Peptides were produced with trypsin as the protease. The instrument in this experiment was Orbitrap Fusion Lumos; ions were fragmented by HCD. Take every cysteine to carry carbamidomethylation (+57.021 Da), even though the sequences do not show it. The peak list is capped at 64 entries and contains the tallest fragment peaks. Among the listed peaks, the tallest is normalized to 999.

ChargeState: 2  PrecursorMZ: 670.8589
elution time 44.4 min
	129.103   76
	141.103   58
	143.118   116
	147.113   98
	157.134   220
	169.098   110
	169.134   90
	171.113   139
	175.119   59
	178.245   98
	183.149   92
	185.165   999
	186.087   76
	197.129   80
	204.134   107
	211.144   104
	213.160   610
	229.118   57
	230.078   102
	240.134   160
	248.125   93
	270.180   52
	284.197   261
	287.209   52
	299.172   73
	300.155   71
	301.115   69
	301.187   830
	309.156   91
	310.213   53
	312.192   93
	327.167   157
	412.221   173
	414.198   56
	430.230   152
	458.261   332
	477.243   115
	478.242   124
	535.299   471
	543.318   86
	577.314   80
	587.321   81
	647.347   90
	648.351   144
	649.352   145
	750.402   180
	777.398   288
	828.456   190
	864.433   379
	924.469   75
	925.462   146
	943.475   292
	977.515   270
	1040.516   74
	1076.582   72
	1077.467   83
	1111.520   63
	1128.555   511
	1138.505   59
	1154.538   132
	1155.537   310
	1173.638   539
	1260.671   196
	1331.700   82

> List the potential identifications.
VLGQDGVEIEPGK - high, 99%

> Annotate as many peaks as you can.
129.103 (y1-H2O), 147.113 (y1), 185.165 (a2), 204.134 (y2), 213.160 (b2), 270.180 (b3), 299.172 (internal LGQ), 301.115 (internal GQD), 301.187 (y3), 412.221 (y4-H2O), 414.198 (internal LGQD), 430.230 (y4), 543.318 (y5), 925.462 (y9-H2O), 943.475 (y9), 1111.520 (y11-NH3), 1128.555 (y11)
Further peaks fit a co-eluting peptide: IVAVEPAASPVLSGGQPGPHK [z=3] - 284.197 (b3), 535.299 (y5), 777.398 (y8), 864.433 (y9), 977.515 (y10), 1076.582 (y11), 1173.638 (y12), 1260.671 (y13), 1331.700 (y14)